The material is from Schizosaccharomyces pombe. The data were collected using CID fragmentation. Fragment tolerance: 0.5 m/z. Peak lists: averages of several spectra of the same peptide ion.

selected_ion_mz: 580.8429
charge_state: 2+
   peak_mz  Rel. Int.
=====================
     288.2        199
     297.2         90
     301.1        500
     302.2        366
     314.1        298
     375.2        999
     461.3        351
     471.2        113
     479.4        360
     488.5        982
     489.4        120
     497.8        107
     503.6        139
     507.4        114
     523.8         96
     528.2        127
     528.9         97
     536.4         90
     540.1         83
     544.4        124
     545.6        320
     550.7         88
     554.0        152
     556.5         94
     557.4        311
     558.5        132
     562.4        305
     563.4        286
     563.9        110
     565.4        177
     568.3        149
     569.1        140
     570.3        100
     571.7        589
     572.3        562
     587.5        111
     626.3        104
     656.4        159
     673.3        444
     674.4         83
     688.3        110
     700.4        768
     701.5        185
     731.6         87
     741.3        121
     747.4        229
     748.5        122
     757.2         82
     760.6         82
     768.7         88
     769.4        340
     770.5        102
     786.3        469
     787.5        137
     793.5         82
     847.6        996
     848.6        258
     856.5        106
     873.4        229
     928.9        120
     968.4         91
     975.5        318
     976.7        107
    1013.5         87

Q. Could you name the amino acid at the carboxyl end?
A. Arginine (R).

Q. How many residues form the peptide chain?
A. Its length is 10 residues.

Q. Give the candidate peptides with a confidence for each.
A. NAQFIVISLR
How sure: 0.99

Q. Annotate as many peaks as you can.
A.
mz,ion
375.2,y3
847.6,y7
488.5,y8 2+
700.4,y6
571.7,prec-H2O 2+
786.3,b7
673.3,b6
461.3,b4
769.4,b7-NH3
975.5,y8
314.1,b3
848.6,y7 13C
873.4,b8
288.2,y2
701.5,y6 13C
770.5,b7-NH3 13C
523.8,y9 2+
674.4,b6 13C